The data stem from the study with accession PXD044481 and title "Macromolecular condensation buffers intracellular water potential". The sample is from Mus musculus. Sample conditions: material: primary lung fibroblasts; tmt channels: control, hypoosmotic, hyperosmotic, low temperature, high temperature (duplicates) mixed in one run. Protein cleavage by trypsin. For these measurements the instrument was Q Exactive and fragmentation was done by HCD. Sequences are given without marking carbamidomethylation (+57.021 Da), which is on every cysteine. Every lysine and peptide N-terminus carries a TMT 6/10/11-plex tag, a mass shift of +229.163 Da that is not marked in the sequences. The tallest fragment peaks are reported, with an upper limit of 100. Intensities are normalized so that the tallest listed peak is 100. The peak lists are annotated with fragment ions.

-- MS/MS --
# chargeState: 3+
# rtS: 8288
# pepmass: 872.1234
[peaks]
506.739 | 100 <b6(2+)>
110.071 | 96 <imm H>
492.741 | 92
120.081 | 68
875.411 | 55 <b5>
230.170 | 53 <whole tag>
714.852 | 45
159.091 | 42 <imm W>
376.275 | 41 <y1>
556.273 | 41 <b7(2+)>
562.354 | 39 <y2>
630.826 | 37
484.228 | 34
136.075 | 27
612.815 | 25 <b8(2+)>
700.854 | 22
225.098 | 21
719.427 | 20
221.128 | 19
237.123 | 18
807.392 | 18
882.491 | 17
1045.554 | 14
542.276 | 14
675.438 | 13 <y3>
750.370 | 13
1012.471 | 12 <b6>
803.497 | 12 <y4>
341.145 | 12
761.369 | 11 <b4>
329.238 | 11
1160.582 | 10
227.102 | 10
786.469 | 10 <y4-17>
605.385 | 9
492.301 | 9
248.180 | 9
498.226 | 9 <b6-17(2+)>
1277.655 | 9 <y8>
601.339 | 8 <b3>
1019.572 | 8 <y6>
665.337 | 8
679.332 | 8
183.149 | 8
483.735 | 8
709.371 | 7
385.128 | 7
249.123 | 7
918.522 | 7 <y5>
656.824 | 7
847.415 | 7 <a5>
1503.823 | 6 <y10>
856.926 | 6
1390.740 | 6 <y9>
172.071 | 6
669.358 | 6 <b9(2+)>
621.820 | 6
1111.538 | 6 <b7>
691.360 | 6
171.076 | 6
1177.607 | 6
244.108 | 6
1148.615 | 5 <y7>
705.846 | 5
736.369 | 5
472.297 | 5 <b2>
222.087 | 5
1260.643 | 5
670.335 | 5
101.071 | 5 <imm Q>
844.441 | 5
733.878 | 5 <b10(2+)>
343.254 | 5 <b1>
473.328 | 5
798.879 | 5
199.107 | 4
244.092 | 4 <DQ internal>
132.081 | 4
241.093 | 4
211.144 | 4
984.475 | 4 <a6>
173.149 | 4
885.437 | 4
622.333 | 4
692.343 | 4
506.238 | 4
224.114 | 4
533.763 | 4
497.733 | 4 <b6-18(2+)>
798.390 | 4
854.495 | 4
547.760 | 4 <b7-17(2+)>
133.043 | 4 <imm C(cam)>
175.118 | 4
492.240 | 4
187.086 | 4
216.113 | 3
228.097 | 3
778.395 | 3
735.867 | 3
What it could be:
1) IEECNHVLIEETDQLWK: very high, 99%
Modified residues: only the fixed ones
Theoretical neutral mass: 2613.3514 Da
Mass error: -1.2 ppm
Share of listed intensity explained: 46%
Backbone bonds with an ion: 16 of 16
Protein: Elongin-A (Eloa, Q8CB77)
Residues: 591-607
Species: Mus musculus
Stretches of unproven order: none